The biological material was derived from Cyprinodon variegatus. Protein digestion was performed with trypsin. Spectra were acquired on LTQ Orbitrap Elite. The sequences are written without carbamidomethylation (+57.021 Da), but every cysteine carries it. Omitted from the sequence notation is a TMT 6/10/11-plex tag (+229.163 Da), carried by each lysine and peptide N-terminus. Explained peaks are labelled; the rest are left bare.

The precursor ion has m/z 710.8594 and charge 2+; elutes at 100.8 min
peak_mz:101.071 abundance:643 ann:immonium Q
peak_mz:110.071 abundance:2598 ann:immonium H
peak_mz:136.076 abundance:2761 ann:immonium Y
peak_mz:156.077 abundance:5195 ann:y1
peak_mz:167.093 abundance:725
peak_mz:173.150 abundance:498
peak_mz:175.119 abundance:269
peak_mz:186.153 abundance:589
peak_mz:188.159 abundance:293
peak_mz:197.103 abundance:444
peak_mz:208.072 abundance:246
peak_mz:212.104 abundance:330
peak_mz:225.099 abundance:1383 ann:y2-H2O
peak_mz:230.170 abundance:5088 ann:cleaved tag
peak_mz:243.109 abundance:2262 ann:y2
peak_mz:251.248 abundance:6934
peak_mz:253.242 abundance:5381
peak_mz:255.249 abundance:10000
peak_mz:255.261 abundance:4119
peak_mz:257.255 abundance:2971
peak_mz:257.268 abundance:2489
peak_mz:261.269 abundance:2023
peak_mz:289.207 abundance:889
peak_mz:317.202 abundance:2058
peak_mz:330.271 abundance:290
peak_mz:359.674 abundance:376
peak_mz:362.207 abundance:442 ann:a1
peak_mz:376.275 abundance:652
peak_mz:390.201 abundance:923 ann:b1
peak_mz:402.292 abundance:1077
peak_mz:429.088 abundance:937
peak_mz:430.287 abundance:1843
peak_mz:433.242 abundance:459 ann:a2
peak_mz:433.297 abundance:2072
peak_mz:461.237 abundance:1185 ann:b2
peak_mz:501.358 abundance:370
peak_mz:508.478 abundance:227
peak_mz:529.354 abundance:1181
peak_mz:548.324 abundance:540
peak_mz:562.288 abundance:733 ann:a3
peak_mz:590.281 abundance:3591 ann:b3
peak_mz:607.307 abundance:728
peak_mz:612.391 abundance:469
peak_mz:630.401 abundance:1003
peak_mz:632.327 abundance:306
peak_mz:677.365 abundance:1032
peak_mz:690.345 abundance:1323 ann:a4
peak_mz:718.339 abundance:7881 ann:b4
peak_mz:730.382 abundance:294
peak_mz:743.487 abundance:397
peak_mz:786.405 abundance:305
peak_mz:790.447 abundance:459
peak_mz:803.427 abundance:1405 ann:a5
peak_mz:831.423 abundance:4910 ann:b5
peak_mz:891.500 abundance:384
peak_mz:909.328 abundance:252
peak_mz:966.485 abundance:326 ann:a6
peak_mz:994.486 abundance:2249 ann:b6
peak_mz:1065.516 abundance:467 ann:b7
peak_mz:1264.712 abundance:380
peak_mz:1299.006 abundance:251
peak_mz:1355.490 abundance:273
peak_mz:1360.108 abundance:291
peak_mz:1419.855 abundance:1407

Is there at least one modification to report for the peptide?
No modifications to list.

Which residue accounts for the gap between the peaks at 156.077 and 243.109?
Difference 87.032, in line with serine (S) (residue mass 87.032).

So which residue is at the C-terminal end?
Histidine, written H.

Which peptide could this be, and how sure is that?
CAEQLYALSH (99%)